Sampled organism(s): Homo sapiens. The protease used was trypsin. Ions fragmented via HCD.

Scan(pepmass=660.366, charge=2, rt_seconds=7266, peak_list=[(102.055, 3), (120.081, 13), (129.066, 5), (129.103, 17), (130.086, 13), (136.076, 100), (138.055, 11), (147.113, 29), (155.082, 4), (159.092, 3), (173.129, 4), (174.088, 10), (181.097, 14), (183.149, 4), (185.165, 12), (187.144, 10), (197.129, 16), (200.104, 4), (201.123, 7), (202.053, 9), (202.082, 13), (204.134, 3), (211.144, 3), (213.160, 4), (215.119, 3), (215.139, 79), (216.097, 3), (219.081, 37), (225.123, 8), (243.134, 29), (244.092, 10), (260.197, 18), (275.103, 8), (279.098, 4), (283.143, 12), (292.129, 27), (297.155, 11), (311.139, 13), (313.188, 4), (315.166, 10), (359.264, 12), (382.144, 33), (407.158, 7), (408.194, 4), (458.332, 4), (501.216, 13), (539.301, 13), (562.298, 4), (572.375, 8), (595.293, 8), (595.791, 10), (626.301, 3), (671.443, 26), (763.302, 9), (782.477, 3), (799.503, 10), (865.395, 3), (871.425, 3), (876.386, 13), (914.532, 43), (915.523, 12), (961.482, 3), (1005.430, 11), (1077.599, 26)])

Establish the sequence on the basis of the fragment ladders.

The precursor appears at m/z 660.366 with charge 2+; its neutral mass is 1318.717 Da.

y ladder (C-terminus first), start = water + proton (19.018):
y1 147.113: +128.095 = K
y2 260.197: +113.084 = L/I
y3 359.264: +99.067 = V
y4 458.332: +99.068 = V
y5 572.375: +114.043 = N
y6 671.443: +99.068 = V
y7 799.503: +128.060 = Q
y8 914.532: +115.029 = tentatively D
y9 1077.599: +163.067 = Y
Between the last y ion and the whole peptide (MH+): 242.13 = a mass that would fit E + L/I, or K + N

The steps fix <gap 242.13>Y<gap 115.029>QVNVVLK, where a mass stands for residues that they leave open. L is written for L/I.

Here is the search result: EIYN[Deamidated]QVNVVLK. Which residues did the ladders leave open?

242.13 = EI (calculated 242.127)
115.029 = N[Deamidated] (calculated 115.027)
Total: 1318.713 Da calculated, 1318.717 Da from the precursor.

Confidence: high
Fragment ions: a1 (102.055), y1-H2O (129.103), y1-NH3 (130.086), imm Y (136.076), y1 (147.113), internal VL-CO (185.165), internal VL (213.160), a2 (215.139), internal N[Deamidated]Q-CO (216.097), b2-H2O (225.123), b2 (243.134), internal N[Deamidated]Q (244.092), y2 (260.197), internal YN[Deamidated] (279.098), internal VNV (313.188), y3 (359.264), internal YN[Deamidated]Q (407.158), y4 (458.332), y9++ (539.301), y5 (572.375), y6 (671.443), y7-NH3 (782.477), y7 (799.503), y8 (914.532), y9 (1077.599)